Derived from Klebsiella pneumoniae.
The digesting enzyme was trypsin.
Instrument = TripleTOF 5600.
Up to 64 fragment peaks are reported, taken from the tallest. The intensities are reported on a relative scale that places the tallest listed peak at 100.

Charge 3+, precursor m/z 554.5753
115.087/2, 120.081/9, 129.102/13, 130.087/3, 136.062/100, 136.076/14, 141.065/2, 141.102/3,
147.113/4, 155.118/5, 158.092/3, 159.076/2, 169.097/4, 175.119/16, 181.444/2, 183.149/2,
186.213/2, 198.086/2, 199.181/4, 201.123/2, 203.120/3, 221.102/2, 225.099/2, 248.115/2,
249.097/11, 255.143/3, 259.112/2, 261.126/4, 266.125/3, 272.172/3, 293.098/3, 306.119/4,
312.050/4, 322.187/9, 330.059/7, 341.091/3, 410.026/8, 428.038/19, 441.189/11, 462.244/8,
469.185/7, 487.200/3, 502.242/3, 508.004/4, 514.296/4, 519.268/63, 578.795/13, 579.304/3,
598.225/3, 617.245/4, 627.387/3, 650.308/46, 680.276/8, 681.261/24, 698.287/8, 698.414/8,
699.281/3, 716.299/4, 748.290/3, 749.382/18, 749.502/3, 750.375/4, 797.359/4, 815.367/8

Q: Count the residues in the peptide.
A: A total of 14 residues.

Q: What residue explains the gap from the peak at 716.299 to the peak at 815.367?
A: With a residue mass of 99.068, valine (V) matches the gap of 99.068.

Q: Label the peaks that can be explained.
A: 175.119: y1 +R | 322.187: y2 +F | 617.245: y5 +GAS(ph) | 748.290: y6 +M | 266.125: b2 +QH | 716.299: b6 | 815.367: b7 +V | 158.092: y1-17 | 462.244: y4-98 | 519.268: y5-98 | 650.308: y6-98 | 749.382: y7-98 | 248.115: b2-18 | 249.097: b2-17 | 306.119: b3-17 | 469.185: b4-17 | 598.225: b5-17 | 698.287: b6-18 | 797.359: b7-18 | 201.123: int. TV | 120.081: Imm-F | 136.076: Imm-Y

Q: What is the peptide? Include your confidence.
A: QHGYETVVMGAS(ph)FR
Estimated confidence: 0.99

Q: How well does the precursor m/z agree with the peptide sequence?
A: Referenced to the computed m/z of 554.5762, the error is -1.7 ppm.

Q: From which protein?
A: Transaldolase (talB_1, A0ABD7UEI9), residues 215 to 228; it is shared, with other genes numbering 2.

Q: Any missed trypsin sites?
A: None were missed.